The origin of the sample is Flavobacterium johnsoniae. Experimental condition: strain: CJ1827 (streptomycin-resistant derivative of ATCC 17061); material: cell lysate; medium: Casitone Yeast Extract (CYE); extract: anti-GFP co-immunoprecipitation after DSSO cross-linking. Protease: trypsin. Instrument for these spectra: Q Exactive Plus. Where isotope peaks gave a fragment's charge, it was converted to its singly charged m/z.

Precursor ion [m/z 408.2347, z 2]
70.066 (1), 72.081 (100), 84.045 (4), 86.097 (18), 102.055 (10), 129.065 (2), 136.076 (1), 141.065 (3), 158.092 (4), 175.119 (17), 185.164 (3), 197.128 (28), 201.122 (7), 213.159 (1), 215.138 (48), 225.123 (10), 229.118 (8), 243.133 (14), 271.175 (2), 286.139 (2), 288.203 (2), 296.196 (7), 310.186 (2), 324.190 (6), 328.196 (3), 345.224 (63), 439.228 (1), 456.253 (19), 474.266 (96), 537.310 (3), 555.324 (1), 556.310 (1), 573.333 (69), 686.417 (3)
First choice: ELVEGLR [confident]
Modifications: none | Elemental formula: C35H62N10O12 | Mass error: -0.0 ppm | Intensity explained: 91% | Observed mass: 814.455 Da | Order not fixed by the main ion series: none
Ions assigned: {"72.08": "imm. V", "84.05": "imm. E-18", "86.10": "imm. L/I", "102.06": "a1", "158.09": "y1-17", "175.12": "y1", "185.16": "int. LV-28", "201.12": "int. VE-28", "213.16": "int. LV", "215.14": "a2", "225.12": "b2-18", "229.12": "int. VE", "243.13": "b2", "271.18": "y2-17", "286.14": "int. VEG", "288.20": "y2", "324.19": "b3-18", "328.20": "y3-17", "345.22": "y3", "456.25": "y4-18", "474.27": "y4", "555.32": "y5-18", "556.31": "y5-17", "573.33": "y5", "686.42": "y6"}